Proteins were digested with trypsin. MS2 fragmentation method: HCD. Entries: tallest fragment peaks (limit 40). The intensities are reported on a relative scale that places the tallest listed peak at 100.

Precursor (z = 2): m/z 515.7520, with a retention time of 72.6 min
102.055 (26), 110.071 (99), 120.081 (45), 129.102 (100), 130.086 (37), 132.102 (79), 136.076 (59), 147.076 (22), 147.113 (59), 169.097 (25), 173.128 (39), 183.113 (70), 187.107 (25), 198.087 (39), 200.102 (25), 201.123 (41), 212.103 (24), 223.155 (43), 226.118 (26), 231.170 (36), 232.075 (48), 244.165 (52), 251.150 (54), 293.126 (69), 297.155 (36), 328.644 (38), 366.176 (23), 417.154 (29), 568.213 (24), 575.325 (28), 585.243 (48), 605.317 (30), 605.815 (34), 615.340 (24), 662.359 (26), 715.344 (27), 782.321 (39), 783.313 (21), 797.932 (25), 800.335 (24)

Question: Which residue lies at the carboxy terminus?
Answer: Leucine or isoleucine (L/I).

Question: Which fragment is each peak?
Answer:
mz,ion
132.102,y1
231.170,y2
232.075,b2
417.154,b4
585.243,b6
800.335,b9
568.213,b6-NH3
782.321,b9-H2O
783.313,b9-NH3
200.102,int AAG
297.155,int PAAG

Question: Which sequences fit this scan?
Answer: AC(cam)ANPAAGSVI
Confidence: almost certain
Competing matches: none

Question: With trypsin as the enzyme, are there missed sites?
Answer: No, none.